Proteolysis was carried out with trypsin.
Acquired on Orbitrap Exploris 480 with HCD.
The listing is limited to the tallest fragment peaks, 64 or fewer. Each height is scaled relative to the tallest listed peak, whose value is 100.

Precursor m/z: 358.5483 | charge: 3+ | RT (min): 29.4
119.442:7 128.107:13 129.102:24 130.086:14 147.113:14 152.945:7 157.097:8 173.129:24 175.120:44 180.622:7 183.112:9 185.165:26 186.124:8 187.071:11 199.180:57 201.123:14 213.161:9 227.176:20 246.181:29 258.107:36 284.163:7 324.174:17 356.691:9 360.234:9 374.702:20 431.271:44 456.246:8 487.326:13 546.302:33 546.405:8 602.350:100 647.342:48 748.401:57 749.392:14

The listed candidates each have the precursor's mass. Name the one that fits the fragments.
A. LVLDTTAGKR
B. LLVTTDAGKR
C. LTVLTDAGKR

LLVTTDAGKR, choice B. How many b and y ions does each candidate match? 7 for A, 10 for B and 7 for C.

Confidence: confident, 99%
Explained peaks:
mz,ion
173.129,internal VT-CO
175.120,y1
180.622,y3^2
183.112,internal VT-H2O
185.165,internal LV-CO
186.124,internal GK
187.071,internal DA
199.180,a2
201.123,internal VT
213.161,internal LV
227.176,b2
324.174,y6^2
360.234,y3
374.702,y7^2
431.271,y4
546.302,y5
647.342,y6
748.401,y7